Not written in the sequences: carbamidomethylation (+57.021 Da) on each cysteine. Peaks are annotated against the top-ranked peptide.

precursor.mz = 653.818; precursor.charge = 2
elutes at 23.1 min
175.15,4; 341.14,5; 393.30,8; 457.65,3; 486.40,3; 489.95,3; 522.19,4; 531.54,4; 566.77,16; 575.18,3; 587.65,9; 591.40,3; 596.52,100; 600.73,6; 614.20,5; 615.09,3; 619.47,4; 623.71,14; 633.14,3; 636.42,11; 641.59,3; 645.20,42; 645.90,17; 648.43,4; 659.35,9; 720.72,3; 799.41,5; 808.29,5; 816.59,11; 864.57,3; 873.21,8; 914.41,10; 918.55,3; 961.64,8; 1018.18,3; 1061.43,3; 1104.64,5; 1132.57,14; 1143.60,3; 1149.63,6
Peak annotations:
175.15,y1
393.30,y3
489.95,y7^2+
566.77,b10^2+
596.52,y10^2+
645.20,precursor-H2O^2+
648.43,b6
659.35,y5
914.41,b8
961.64,y7-NH3
1061.43,b9
1104.64,a10
1132.57,b10
Rank 1: DGGVYRHEFAR (very strong)
Mods: none
Share of listed intensity explained: 60%
Bond coverage: 6 of 10
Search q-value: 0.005
Observed mass: 1305.621 Da

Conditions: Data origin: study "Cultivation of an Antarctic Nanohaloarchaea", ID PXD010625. The sample: run type: fraction series; organism: Candidatus Nanohaloarchaeum antarcticus with Halorubrum lacusprofundi (enrichment co-culture); material: cells (whole cell protein extract); extract: SDS-PAGE gel slice, in-gel trypsin digest; fraction: gel slice 95-175 kDa. Digestion of the proteins employed trypsin. Mass spectrometer: Orbitrap Fusion Lumos. Fragment m/z values are accurate only to about 0.5.